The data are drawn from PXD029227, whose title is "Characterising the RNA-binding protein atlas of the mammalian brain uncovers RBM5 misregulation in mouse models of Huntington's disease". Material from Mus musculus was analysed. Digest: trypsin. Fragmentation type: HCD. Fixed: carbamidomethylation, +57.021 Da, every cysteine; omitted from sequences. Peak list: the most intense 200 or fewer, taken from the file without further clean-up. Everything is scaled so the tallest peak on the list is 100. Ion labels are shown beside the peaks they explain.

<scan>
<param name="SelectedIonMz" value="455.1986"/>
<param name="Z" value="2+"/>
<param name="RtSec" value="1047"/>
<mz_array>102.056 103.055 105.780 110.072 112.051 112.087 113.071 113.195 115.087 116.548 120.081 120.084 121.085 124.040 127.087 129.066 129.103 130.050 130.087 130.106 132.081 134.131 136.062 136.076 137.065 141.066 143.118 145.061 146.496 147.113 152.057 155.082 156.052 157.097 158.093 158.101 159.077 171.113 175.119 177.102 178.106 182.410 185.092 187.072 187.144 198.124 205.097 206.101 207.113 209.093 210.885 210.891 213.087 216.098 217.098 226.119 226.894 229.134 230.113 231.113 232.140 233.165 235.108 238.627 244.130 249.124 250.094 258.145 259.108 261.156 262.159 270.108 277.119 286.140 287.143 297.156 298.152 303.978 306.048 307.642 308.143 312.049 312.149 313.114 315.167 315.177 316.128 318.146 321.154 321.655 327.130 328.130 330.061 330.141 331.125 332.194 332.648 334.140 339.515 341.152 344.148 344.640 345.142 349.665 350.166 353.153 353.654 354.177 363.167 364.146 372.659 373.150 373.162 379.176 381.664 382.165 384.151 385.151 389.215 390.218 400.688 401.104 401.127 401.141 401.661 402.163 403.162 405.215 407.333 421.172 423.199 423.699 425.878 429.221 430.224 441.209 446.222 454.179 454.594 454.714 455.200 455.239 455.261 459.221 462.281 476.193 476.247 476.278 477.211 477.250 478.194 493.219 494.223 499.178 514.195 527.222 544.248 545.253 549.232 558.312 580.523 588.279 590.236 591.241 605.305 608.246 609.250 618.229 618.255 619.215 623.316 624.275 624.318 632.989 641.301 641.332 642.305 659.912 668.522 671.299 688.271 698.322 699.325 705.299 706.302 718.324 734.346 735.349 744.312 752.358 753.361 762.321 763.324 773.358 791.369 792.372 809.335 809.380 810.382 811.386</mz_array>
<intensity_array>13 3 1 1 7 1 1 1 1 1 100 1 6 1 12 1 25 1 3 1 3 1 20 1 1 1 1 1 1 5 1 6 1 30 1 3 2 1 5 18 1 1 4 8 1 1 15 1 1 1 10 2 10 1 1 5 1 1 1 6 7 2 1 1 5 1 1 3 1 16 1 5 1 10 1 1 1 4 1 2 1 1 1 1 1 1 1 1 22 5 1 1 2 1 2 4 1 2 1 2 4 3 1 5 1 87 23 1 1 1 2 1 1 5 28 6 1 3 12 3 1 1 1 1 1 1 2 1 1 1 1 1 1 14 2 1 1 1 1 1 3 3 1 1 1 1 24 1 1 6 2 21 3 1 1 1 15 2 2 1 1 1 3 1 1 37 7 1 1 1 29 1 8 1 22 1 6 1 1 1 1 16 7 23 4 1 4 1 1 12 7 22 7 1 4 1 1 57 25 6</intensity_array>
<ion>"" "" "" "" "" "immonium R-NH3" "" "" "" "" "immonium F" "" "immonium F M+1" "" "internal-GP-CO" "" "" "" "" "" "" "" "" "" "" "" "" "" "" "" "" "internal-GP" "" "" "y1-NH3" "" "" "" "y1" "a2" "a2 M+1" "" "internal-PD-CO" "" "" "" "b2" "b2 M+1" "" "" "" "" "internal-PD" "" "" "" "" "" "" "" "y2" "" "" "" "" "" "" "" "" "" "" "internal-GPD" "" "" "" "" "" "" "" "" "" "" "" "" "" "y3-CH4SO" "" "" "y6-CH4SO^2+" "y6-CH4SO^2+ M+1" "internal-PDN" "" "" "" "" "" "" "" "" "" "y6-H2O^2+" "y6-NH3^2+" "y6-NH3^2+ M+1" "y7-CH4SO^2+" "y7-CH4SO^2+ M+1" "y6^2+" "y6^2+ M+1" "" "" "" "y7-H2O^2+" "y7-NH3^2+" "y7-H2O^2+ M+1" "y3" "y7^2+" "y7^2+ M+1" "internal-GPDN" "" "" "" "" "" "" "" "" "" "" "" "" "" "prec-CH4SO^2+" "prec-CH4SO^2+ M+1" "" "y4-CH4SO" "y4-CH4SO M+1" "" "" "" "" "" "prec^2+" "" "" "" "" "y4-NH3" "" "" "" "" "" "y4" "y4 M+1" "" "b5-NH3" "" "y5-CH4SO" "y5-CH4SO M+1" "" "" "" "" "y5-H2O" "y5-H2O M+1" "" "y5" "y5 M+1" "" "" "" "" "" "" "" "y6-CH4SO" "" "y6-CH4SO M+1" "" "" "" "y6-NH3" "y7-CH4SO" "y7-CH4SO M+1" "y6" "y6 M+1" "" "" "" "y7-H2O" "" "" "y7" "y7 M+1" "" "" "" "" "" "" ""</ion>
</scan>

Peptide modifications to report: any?
Modified: yes (oxidation on M6).

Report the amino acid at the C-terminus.
Arginine, written R.

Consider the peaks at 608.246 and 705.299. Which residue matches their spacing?
Between the peaks lies a gap of 97.053, matching proline (P), for which the residue mass is 97.053.

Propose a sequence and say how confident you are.
FGPDNM[Oxidation]GR (99%)
Further peaks fit a co-eluting peptide: VGEFSGANK (2+), giving 147.113 -> y1; 157.097 -> b2; 261.156 -> y2; 286.140 -> b3; 332.194 -> y3; 389.215 -> y4; 476.247 -> y5; 623.316 -> y6; 752.358 -> y7; 809.380 -> y8